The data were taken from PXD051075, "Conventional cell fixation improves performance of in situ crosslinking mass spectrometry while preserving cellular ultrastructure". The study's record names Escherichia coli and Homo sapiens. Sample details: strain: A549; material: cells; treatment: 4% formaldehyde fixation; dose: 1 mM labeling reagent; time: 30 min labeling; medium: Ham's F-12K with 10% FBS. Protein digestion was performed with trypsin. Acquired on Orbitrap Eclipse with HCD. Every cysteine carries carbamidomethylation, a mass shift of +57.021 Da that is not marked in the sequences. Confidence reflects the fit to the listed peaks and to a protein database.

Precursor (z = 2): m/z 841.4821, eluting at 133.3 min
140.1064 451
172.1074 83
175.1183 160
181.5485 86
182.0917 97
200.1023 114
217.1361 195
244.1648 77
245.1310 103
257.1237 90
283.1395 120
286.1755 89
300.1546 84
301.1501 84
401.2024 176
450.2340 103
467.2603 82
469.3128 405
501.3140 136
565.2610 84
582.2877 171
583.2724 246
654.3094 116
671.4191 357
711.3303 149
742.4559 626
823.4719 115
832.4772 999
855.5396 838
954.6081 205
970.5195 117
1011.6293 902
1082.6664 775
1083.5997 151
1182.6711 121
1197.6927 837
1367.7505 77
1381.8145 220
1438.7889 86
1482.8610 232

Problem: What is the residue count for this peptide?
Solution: A total of 16 residues.

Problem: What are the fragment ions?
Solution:
- a2, 172.1074
- y1, 175.1183
- b2-H2O, 182.0917
- b2, 200.1023
- b3-H2O, 283.1395
- internal TK(prop), 286.1755
- internal K(prop)D, 300.1546
- b3, 301.1501
- internal TK(prop)D, 401.2024
- b4-H2O, 467.2603
- y4, 501.3140
- b5-H2O, 582.2877
- b5-NH3, 583.2724
- b6-NH3, 654.3094
- y6, 671.4191
- b7-NH3, 711.3303
- y7, 742.4559
- parent-H2O++, 832.4772
- y8, 855.5396
- y9, 954.6081
- y10, 1011.6293
- y11, 1082.6664
- y12, 1197.6927
- y13, 1381.8145
- y14, 1482.8610

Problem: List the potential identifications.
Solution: QATK(prop)DAGVIAGLNVLR (strong, 90%)

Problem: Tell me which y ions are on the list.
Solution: y1, y4, y6, y7, y8, y9, y10, y11, y12, y13 and y14.

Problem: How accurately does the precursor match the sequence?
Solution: The m/z calculates to 841.4834, so the error is -1.6 ppm.

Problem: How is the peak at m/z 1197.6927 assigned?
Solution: Assignment for m/z 1197.6927: y12, i.e. the last 12 residues (DAGVIAGLNVLR), charge 1+.